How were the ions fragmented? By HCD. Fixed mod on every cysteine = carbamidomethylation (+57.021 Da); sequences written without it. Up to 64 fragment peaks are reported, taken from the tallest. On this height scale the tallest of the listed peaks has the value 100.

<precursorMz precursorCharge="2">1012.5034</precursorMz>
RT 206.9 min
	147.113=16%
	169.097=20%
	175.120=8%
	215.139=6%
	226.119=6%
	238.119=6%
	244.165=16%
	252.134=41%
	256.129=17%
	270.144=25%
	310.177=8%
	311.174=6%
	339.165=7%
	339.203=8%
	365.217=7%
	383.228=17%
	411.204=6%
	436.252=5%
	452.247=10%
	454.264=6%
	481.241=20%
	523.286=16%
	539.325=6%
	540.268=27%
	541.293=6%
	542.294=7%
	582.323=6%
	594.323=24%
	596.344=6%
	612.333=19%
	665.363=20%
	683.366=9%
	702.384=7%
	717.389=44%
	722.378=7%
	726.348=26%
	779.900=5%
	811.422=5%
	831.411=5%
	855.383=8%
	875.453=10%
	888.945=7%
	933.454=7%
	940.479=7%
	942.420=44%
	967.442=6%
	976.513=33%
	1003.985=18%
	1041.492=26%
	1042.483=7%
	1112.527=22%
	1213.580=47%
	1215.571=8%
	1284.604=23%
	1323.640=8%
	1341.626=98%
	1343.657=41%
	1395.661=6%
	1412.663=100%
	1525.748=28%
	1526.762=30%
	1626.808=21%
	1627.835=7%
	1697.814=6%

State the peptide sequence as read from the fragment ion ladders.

The precursor ion at m/z 1012.5034 carries charge 2+, so its neutral mass is 2022.992 Da.

y ions, from the C-terminus, starting at water plus a proton (19.018):
y1 147.113: +128.095 = K
y2 310.177: +163.064 = Y
y4 540.268: +230.091 = a gap that may be E + T, or M + V (this step gives no order)
y5 726.348: +186.080 = W
y6 855.383: +129.035 = E
y7 942.420: +87.037 = S
y8 1041.492: +99.072 = V
y9 1112.527: +71.035 = A
y10 1213.580: +101.053 = T
y11 1284.604: +71.024 = A
y12 1341.626: +57.022 = G
y13 1412.663: +71.037 = A
y14 1525.748: +113.085 = L/I
y15 1626.808: +101.060 = T
Final y -> MH+: 397.19 = an unresolved gap

In the b series, reading runs from the N-terminus and begins at a proton (1.007):
b 612.333: +611.326 = an unresolved gap
b 683.366: +71.033 = A
b 811.422: +128.056 = a gap that may be Q, or A + G (this step gives no order)

That gives [397.19]TLAGATAVSEW[230.091]YK; these steps do not settle the rest. L stands for leucine or isoleucine, which have the same mass.

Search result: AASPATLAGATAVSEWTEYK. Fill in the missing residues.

397.19: AASPA, 397.196 by calculation
230.091: TE, 230.090 by calculation
Whole peptide: calculated 2022.990 Da, measured 2022.992.

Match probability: 0.99
Ion assignments: 147.113 -> y1, 169.097 -> internal PA, 215.139 -> internal TL, 238.119 -> internal ASP-H2O, 252.134 -> internal PAT-H2O, 256.129 -> internal ASP, 270.144 -> internal PAT, 310.177 -> y2, 383.228 -> internal PATL, 454.264 -> internal PATLA, 481.241 -> b6-H2O, 540.268 -> y4, 594.323 -> b7-H2O, 612.333 -> b7, 665.363 -> b8-H2O, 683.366 -> b8, 722.378 -> b9-H2O, 726.348 -> y5, 811.422 -> b10, 855.383 -> y6, 888.945 -> y17-H2O++, 942.420 -> y7, 1003.985 -> precursor-NH3++, 1041.492 -> y8, 1112.527 -> y9, 1213.580 -> y10, 1284.604 -> y11, 1323.640 -> y12-H2O, 1341.626 -> y12, 1395.661 -> y13-NH3, 1412.663 -> y13, 1525.748 -> y14, 1526.762 -> y14 isotope, 1626.808 -> y15, 1697.814 -> y16